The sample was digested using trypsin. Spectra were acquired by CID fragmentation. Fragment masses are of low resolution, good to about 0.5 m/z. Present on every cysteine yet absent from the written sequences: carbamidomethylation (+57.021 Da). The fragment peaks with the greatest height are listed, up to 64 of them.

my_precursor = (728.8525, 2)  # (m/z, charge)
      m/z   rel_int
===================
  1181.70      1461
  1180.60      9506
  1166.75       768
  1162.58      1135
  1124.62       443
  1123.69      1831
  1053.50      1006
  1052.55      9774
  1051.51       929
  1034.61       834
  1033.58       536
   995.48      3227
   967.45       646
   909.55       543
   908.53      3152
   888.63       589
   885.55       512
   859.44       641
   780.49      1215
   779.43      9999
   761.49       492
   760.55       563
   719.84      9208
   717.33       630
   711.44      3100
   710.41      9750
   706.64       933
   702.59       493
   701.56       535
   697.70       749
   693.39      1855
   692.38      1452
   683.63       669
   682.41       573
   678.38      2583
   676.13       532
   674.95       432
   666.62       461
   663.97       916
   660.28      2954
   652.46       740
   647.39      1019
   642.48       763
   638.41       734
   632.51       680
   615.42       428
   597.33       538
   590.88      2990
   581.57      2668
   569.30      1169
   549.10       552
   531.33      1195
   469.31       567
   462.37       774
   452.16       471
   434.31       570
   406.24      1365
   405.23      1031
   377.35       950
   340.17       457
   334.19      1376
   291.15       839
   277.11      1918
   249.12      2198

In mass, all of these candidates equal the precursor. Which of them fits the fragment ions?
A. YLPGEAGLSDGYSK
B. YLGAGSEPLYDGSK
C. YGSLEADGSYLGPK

YLGAGSEPLYDGSK, candidate B. How many b and y ions match? 6 for A, 21 for B and 2 for C.

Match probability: 99%
Peak labels:
a2: 249.12
b2: 277.11
y3: 291.15
b3: 334.19
a4: 377.35
b4: 405.23
y4: 406.24
a5: 434.31
b5: 462.37
b6-H2O: 531.33
y5: 569.30
y12²⁺: 590.88
y13-H2O²⁺: 638.41
y13²⁺: 647.39
b7-H2O: 660.28
b7: 678.38
y6: 682.41
prec-H2O²⁺: 719.84
y7: 779.43
y7 13C: 780.49
b9: 888.63
y8: 908.53
y8 13C: 909.55
y9: 995.48
b10-H2O: 1033.58
b10: 1051.51
y10: 1052.55
y10 13C: 1053.50
y11: 1123.69
y11 13C: 1124.62
y12-H2O: 1162.58
y12: 1180.60
y12 13C: 1181.70